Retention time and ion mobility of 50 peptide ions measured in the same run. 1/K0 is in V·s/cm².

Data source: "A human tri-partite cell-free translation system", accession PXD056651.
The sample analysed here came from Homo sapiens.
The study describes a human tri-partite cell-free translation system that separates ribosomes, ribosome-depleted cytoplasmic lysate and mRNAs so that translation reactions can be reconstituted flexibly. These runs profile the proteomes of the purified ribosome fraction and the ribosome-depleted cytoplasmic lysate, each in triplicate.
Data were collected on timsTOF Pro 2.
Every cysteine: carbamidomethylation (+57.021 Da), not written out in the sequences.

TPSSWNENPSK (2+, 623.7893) RT 21.6 min; 1/K0 = 0.894
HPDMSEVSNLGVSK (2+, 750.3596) RT 43.9 min; 1/K0 = 1.006
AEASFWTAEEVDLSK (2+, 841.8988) RT 78.7 min; 1/K0 = 1.072
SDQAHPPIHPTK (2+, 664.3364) RT 12.5 min; 1/K0 = 0.930
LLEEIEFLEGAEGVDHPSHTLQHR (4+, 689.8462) RT 77.4 min; 1/K0 = 0.935
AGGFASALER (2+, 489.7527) RT 44.4 min; 1/K0 = 0.829
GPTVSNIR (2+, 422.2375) RT 20.6 min; 1/K0 = 0.775
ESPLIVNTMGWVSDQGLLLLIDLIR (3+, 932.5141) RT 107.2 min; 1/K0 = 1.008
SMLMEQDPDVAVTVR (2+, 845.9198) RT 70.6 min; 1/K0 = 1.069
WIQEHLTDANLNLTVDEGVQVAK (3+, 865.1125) RT 82.4 min; 1/K0 = 1.001
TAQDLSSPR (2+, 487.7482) RT 14.8 min; 1/K0 = 0.794
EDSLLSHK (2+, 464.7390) RT 18.0 min; 1/K0 = 0.793
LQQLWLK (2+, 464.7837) RT 61.4 min; 1/K0 = 0.808
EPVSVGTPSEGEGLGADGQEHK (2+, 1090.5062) RT 40.5 min; 1/K0 = 1.148
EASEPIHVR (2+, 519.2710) RT 20.2 min; 1/K0 = 0.835
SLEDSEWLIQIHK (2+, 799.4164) RT 75.7 min; 1/K0 = 1.097
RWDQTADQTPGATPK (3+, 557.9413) RT 26.0 min; 1/K0 = 0.807
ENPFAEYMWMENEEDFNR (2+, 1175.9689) RT 100.2 min; 1/K0 = 1.190
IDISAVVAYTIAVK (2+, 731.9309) RT 104.4 min; 1/K0 = 1.078
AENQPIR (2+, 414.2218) RT 10.7 min; 1/K0 = 0.732
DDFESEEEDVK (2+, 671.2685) RT 34.8 min; 1/K0 = 0.960
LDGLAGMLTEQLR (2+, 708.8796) RT 92.1 min; 1/K0 = 0.971
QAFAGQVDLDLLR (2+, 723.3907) RT 87.3 min; 1/K0 = 0.992
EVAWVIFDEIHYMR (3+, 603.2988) RT 101.9 min; 1/K0 = 0.877
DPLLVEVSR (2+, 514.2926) RT 63.5 min; 1/K0 = 0.848
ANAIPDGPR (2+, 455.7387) RT 24.2 min; 1/K0 = 0.753
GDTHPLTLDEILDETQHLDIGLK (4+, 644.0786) RT 104.0 min; 1/K0 = 0.872
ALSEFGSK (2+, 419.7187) RT 26.1 min; 1/K0 = 0.767
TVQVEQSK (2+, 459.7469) RT 10.8 min; 1/K0 = 0.790
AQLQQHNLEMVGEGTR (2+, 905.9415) RT 39.5 min; 1/K0 = 1.102
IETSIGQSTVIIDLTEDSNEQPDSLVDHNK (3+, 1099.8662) RT 89.3 min; 1/K0 = 1.113
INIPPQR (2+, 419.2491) RT 33.2 min; 1/K0 = 0.737
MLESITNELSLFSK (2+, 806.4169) RT 101.7 min; 1/K0 = 1.047
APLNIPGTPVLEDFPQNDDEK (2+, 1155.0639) RT 93.0 min; 1/K0 = 1.234
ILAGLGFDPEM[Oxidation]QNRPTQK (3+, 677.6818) RT 62.9 min; 1/K0 = 0.876
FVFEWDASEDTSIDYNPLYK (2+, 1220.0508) RT 104.1 min; 1/K0 = 1.283
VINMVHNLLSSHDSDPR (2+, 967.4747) RT 58.1 min; 1/K0 = 1.158
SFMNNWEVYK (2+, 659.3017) RT 71.4 min; 1/K0 = 0.950
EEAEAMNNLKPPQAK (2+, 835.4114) RT 37.0 min; 1/K0 = 1.057
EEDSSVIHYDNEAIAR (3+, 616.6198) RT 45.7 min; 1/K0 = 0.854
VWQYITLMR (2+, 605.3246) RT 83.7 min; 1/K0 = 0.915
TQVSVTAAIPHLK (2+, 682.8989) RT 61.5 min; 1/K0 = 1.044
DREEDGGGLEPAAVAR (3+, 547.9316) RT 35.9 min; 1/K0 = 0.864
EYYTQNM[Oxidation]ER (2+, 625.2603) RT 15.9 min; 1/K0 = 0.896
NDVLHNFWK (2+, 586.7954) RT 62.6 min; 1/K0 = 0.899
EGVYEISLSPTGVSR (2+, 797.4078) RT 72.8 min; 1/K0 = 1.037
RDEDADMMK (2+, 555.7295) RT 13.3 min; 1/K0 = 0.859
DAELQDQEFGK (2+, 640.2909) RT 38.1 min; 1/K0 = 0.911
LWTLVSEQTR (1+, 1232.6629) RT 66.1 min; 1/K0 = 1.543
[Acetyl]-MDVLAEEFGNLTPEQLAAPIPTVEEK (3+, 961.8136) RT 106.0 min; 1/K0 = 1.090